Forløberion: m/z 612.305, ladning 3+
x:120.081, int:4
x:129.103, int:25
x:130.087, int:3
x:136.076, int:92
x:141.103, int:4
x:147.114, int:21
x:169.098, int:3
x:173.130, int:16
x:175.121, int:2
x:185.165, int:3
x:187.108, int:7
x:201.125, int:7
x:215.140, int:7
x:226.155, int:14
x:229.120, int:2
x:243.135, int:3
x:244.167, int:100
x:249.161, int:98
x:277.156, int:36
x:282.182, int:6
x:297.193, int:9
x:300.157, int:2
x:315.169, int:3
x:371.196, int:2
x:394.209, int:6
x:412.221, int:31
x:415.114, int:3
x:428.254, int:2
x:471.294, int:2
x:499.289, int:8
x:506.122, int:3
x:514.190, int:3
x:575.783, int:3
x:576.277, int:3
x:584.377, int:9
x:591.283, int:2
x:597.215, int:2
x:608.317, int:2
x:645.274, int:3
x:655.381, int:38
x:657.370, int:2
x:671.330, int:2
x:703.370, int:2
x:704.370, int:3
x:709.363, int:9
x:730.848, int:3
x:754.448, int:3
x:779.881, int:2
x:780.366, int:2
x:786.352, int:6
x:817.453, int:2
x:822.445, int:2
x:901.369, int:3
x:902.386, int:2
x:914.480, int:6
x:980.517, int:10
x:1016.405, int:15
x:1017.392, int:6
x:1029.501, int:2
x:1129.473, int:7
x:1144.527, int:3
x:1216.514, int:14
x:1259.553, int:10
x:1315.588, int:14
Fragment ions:
147.114: y1
244.167: y2
655.381: y6
754.448: y7
914.480: y8
1029.501: y9
1144.527: y10
1259.553: y11
779.881: y14^2+
277.156: b2
129.103: y1-H2O
130.087: y1-NH3
226.155: y2-H2O
249.161: a2
141.103: int PA-CO
169.098: int PA
173.130: int SI-CO
187.108: int VS
201.125: int SI
229.120: int ID
297.193: int PAK
315.169: int AKD
412.221: int PAKD
506.122: int DDDC[Carbamidomethyl]
136.076: Y immonium
Peptide call: YIVSIDDDC[Carbamidomethyl]VPAKDPK (near certain)
Mods: carbamidomethylation on C9 | Molecular formula: C80H127N19O28S | Backbone bonds with an ion: 9 of 15 | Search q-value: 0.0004 | Measured neutral mass: 1833.893 Da | Stretches of unproven order: Y1-I2, V3-I5, P11-D14

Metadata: Organism(s): Arabidopsis thaliana. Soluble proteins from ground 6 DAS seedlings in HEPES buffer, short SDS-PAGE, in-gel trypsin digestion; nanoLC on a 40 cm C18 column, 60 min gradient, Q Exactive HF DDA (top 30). Sample conditions: strain: Col-0; genotype: wild type; material: seedlings (cotyledons); treatment: lincomycin; time: 6 days after sowing; extract: soluble protein fraction. Proteins were digested with trypsin.